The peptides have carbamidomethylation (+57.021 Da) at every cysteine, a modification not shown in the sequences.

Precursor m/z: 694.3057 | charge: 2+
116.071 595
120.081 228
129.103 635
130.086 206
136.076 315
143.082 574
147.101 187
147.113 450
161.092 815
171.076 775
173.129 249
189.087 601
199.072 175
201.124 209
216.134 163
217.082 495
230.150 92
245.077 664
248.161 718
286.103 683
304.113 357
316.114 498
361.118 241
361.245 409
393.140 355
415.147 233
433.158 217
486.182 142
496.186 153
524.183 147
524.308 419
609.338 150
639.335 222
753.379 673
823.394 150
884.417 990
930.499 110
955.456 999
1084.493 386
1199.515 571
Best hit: STDEAMNDYITK
Confidence: 0.99
Not ruled out: nothing close
Modifications: none | Monoisotopic mass: 1386.5973 Da | Precursor mass error: -0.3 ppm | Intensity explained: 83% | Backbone bonds with an ion: 10 of 11 | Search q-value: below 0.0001 | Precursor neutral mass: 1386.597 Da
Ions assigned:
ion	m/z
y1-H2O	129.10
y1-NH3	130.09
imm Y	136.08
y1	147.11
a2	161.09
b2-H2O	171.08
b2	189.09
int TD-H2O	199.07
int TD	217.08
y2-H2O	230.15
int DE	245.08
y2	248.16
b3-H2O	286.10
b3	304.11
int DEA	316.11
int MND	361.12
y3	361.25
int NDY	393.14
b4-H2O	415.15
b4	433.16
b5-H2O	486.18
int MNDY	524.18
y4	524.31
y5	639.34
y6	753.38
y7	884.42
y8	955.46
y9	1084.49
y10	1199.52

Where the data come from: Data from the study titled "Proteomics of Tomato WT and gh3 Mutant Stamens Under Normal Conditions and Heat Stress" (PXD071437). organism=Solanum lycopersicum. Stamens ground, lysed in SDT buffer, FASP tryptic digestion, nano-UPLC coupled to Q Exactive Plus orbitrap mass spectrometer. Recorded for this sample: strain: Micro-Tom; material: stamens from 10 mm floral buds. Peptides were generated by digestion with trypsin.